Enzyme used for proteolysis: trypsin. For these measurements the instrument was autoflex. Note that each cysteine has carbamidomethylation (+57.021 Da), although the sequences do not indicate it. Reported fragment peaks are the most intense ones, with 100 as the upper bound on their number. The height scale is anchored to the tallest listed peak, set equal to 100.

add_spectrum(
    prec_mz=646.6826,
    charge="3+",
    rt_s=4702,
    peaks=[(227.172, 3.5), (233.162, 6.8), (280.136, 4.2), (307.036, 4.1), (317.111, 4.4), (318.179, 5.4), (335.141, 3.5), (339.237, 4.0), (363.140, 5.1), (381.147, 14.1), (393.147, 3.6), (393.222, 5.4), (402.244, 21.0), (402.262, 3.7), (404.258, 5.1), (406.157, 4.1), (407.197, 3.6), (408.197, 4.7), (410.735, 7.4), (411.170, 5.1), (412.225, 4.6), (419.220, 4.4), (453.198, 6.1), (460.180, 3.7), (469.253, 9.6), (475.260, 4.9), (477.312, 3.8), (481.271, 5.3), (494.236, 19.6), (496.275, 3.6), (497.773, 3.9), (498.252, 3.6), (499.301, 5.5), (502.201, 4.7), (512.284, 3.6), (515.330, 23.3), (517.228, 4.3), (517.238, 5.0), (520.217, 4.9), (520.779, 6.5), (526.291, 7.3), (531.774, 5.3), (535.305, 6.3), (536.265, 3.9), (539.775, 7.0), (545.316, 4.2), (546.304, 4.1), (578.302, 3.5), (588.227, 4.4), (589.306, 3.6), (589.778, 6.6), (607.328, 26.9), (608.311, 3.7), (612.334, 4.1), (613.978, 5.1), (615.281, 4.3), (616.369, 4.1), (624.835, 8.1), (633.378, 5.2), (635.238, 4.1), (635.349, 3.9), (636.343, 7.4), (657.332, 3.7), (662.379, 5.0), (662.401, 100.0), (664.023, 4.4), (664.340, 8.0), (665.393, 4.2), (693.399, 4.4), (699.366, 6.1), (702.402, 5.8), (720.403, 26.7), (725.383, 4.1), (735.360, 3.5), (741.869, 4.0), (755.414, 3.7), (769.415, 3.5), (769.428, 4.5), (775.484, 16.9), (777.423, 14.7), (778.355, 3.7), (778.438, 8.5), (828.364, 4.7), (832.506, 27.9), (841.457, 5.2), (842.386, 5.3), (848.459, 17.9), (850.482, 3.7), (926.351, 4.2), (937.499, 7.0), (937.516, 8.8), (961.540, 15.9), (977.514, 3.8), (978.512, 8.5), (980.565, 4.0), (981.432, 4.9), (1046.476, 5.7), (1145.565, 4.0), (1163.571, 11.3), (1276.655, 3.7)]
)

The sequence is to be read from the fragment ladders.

The uncharged mass of the precursor at m/z 646.6826 (3+) is 1937.026 Da.

From a start of water plus a proton (19.018), the y ions read from the C-terminal end:
y? 402.244: +383.226 = a gap, left open
y? 515.330: +113.086 = L/I
y? 662.401: +147.071 = F
y? 775.484: +113.083 = L/I
y? 832.506: +57.022 = G
y? 961.540: +129.034 = E
End of the y ladder to MH+: 976.49 = a gap, left open

The b ladder begins at 1.007 (a proton) and is read from the N-terminus:
b? 381.147: +380.140 = a gap, left open
b? 494.236: +113.089 = L/I
b? 607.328: +113.092 = L/I
b? 720.403: +113.075 = L/I
b? 777.423: +57.020 = G
b? 848.459: +71.036 = A
b? 977.514: +129.055 = E
b? 1163.571: +186.057 = a mass that would fit A + D, or E + G
b? 1276.655: +113.084 = L/I

The steps fix [gap 380.140]LLLGAEEGLFL[gap 383.226], where a mass stands for residues that they leave open. Leu and Ile weigh the same, so both are written L.

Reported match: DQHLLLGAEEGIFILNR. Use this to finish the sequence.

The gap of 380.140 is DQH, calculated 380.144.
The gap of 383.226 is LNR, calculated 383.228.
Calculated mass 1937.037 Da; observed 1937.026 Da.

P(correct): 0.99
Interpreted peaks: y_3 402.244; y_4 515.330; y_5 662.401; y_6 775.484; y_7 832.506; y_8 961.540; y_8^2 481.271; b_3 381.147; b_4 494.236; b_5 607.328; b_6 720.403; b_7 777.423; b_8 848.459; b_9 977.514; b_11 1163.571; b_12 1276.655; b_3-H2O 363.140; b_5-H2O 589.306; b_6-H2O 702.402; b_11-H2O 1145.565; internal GIF 318.179